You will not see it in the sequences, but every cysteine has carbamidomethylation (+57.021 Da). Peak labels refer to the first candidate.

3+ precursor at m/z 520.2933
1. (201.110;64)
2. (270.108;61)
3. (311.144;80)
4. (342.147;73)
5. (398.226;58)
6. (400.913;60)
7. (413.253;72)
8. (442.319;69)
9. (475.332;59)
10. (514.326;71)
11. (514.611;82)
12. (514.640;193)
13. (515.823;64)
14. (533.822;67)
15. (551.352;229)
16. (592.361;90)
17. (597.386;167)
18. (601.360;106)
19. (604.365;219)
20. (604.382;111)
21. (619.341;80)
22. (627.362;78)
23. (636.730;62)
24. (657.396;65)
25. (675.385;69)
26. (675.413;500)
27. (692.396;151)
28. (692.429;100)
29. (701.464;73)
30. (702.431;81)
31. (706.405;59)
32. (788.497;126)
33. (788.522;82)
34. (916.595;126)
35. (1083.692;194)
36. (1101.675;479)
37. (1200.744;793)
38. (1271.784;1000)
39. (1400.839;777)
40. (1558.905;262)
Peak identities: b3-18 270.108; int VANK 413.253; y4 475.332; y9^2+ 515.823; y11-17^2+ 592.361; y6-18 657.396; y6 675.413; y13-17^2+ 692.396; y7 788.497; y8 916.595; y10 1101.675; y11 1200.744; y12 1271.784; y13 1400.839; parent 1558.905
ID: GTEAVANKLAELSKK
Est. probability: 0.90
Precursor neutral mass: 1557.858 Da
Order not shown by the fragments: G1-T2, A10-E11, L12-K15

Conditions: Taxonomy: Arabidopsis thaliana. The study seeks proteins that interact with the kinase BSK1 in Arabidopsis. Sample details: material: seedlings; time: 10 days; extract: anti-GFP immunoprecipitation. Digested with trypsin. Peptides were fragmented with CID and the spectra were recorded on timsTOF Pro.